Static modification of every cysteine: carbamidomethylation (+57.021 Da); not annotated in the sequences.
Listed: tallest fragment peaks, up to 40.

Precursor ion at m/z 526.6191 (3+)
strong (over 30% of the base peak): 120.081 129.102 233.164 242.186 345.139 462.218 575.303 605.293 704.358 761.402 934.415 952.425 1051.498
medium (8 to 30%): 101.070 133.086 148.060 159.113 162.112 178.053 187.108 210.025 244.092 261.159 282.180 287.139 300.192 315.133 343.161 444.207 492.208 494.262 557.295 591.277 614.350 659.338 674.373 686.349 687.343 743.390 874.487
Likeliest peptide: IFTDQVLSVLKGEE (firm, 99%)
Modified residues: none
Chemical formula: C71H116N16O24
Calculated monoisotopic mass: 1576.8348 Da
Error: +0.4 ppm
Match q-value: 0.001
Taxon: Homo sapiens
Observed mass: 1576.835 Da
Residues the ladder does not order: I1-F2, T3-Q5, K11-E13
Identified fragments: 101.070 imm. Q | 120.081 imm. F | 148.060 y1 | 159.113 int. SV-CO | 187.108 int. SV | 233.164 a2 | 242.186 int. LK | 244.092 int. DQ | 261.159 b2 | 282.180 int. VLS-H2O | 300.192 int. VLS | 343.161 int. DQV | 345.139 int. TDQ | 444.207 y4-H2O | 462.218 y4 | 492.208 int. FTDQ | 557.295 y5-H2O | 575.303 y5 | 605.293 b5 | 614.350 b11-NH3++ | 674.373 y6 | 686.349 b6-H2O | 704.358 b6 | 743.390 y7-H2O | 761.402 y7 | 874.487 y8

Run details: The sample comes from Homo sapiens. Experimental condition: material: serum. The spectra come from peptides that were not subjected to protease digestion. Analysis was carried out on Q Exactive.